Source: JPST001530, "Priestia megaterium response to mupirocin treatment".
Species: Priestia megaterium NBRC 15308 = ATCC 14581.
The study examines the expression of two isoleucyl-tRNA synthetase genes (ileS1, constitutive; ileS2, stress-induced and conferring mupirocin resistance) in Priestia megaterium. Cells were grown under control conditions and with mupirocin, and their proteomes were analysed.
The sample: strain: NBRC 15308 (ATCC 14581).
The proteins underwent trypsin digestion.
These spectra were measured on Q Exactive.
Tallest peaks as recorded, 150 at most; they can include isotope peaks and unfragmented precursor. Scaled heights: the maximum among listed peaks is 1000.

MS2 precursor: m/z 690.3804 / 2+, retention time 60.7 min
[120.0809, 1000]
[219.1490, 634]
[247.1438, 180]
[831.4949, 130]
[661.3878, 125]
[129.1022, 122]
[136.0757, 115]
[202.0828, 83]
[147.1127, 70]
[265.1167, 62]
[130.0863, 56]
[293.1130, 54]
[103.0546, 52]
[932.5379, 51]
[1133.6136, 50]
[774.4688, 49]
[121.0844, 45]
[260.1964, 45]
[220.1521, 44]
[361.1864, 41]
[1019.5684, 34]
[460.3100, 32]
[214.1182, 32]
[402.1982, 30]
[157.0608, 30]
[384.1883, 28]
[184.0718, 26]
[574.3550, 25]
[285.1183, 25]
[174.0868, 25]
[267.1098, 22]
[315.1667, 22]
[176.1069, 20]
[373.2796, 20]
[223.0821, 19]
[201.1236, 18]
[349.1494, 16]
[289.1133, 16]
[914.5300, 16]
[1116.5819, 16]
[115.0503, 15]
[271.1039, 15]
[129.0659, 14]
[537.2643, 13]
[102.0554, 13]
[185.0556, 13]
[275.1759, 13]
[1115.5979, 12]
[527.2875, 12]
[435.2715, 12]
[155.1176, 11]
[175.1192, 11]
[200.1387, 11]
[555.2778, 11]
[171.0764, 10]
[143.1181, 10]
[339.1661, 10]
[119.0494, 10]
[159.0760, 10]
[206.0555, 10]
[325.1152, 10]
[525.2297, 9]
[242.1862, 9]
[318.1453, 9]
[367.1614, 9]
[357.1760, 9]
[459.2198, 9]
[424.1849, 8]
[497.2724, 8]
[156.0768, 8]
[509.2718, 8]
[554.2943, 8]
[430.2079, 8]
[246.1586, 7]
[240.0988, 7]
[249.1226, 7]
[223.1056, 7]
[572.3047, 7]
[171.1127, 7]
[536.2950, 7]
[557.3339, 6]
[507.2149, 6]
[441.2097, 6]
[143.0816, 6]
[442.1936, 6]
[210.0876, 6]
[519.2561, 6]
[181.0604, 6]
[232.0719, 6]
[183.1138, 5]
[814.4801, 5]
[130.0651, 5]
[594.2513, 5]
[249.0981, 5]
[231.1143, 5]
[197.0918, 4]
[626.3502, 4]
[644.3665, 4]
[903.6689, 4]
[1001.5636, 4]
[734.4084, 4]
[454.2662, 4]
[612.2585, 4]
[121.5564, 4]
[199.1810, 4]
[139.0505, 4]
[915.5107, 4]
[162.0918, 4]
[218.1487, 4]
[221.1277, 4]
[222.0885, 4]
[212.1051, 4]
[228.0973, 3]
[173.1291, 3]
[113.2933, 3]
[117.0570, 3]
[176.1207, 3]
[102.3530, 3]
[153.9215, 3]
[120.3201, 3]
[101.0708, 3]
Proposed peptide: FVNSTGLSNSLLK 0.99
PTMs: none
Formula: C61H102N16O20
Monoisotopic mass: 1378.7456 Da
Matched intensity: 77%
Backbone bonds with an ion: 11 of 12
Source protein: serine-type D-Ala-D-Ala carboxypeptidase (dacA, A0A0B6AVQ6)
Position in protein: 169-181
Precursor neutral mass: 1378.746 Da
Assignments:
- imm(F), 120.0809
- a2, 219.1490
- b2, 247.1438
- y8, 831.4949
- y6, 661.3878
- y1-H2O, 129.1022
- int NS, 202.0828
- y1, 147.1127
- y1-NH3, 130.0863
- y9, 932.5379
- y11, 1133.6136
- y7, 774.4688
- imm(F) M+1, 121.0844
- y2, 260.1964
- a2 M+1, 220.1521
- b3, 361.1864
- y10, 1019.5684
- y4, 460.3100
- int VN, 214.1182
- int VNST, 402.1982
- int NS-H2O, 184.0718
- y5, 574.3550
- int NS-CO, 174.0868
- int LSN, 315.1667
- y3, 373.2796
- int LS, 201.1236
- int SNS, 289.1133
- y9-H2O, 914.5300
- y11-NH3, 1116.5819
- int SNS-H2O, 271.1039
- y11-H2O, 1115.5979
- int GL-CO, 143.1181
- int TG, 159.0760
- y2-H2O, 242.1862
- b4-H2O, 430.2079
- int GL, 171.1127
- y5-NH3, 557.3339
- int LS-H2O, 183.1138
- y6-NH3, 644.3665
- y10-H2O, 1001.5636
- y9-NH3, 915.5107
- int LS-CO, 173.1291